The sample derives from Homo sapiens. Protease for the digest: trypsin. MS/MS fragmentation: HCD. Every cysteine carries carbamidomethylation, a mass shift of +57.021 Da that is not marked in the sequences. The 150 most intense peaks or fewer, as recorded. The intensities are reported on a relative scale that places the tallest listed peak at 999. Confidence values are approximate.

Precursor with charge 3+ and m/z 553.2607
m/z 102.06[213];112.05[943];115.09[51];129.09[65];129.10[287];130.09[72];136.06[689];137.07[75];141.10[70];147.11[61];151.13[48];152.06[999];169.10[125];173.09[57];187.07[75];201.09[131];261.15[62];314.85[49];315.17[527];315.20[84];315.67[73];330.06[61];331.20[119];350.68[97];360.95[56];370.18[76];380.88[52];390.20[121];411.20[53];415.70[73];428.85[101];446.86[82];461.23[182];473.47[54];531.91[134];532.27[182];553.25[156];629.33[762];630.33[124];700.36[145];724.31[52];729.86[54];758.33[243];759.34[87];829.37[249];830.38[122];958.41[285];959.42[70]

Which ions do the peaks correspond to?
147.11 [y1 +K] | 261.15 [y3 +GG] | 390.20 [y4 +E] | 461.23 [y5 +A] | 532.27 [y6 +A] | 629.33 [y7 +P] | 315.17 [y7^2] | 700.36 [y8 +A] | 350.68 [y8^2] | 758.33 [b8] | 829.37 [b9 +A] | 958.41 [b10 +E] | 129.10 [y1-18] | 130.09 [y1-17] | 102.06 [imm E] | 315.67 [y7^2 iso1] | 630.33 [y7 iso1] | 759.34 [b8 iso1] | 959.42 [b10 iso1]

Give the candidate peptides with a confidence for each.
KEAGEGGEAEAPAAEGGK
Assignment confidence: very strong
Lower-ranked matches: n/a

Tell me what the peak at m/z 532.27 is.
Ion: y6. m/z: 532.27. Corresponds to the last 6 residues (AAEGGK), charge 1+.

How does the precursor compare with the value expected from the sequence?
Calculated m/z 553.2603 implies an error of +0.7 ppm.

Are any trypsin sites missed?
n = 1; after K1.